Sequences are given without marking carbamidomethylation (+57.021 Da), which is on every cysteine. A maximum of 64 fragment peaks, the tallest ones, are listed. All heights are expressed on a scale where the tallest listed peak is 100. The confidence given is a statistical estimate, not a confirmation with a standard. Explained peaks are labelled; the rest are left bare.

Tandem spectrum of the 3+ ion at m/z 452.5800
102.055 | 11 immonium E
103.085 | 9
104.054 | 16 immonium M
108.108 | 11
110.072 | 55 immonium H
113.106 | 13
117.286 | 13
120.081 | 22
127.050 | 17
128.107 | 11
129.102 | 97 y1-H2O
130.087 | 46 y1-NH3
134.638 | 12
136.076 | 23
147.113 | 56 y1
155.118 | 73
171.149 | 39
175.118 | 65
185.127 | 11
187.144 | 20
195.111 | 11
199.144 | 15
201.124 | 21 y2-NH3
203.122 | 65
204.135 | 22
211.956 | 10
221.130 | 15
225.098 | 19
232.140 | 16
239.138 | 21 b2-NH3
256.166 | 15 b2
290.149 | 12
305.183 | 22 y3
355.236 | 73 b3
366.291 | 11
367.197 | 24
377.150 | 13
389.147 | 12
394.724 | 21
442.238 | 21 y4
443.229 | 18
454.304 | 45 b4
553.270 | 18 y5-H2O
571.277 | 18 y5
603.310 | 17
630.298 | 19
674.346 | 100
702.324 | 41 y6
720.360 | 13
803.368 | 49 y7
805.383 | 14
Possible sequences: {"[Delta:H(2)C(2)]-TKVVVTMEHSAK": "85%"}
Share of listed intensity explained: 44% | Bonds covered: 9 of 11 | Species: Homo sapiens | Precursor neutral mass: 1354.718 Da | Order taken from the database: T1-K2, S10-A11

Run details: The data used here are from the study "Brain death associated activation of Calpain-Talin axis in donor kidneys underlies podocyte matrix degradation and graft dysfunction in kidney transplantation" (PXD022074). Sample source (organism): Homo sapiens. Recorded for this sample: run type: fraction series; material: kidney cortex biopsy, pooled; fraction: gel slice 13. The peptides come from proteins digested with trypsin. Data acquired on Q Exactive HF.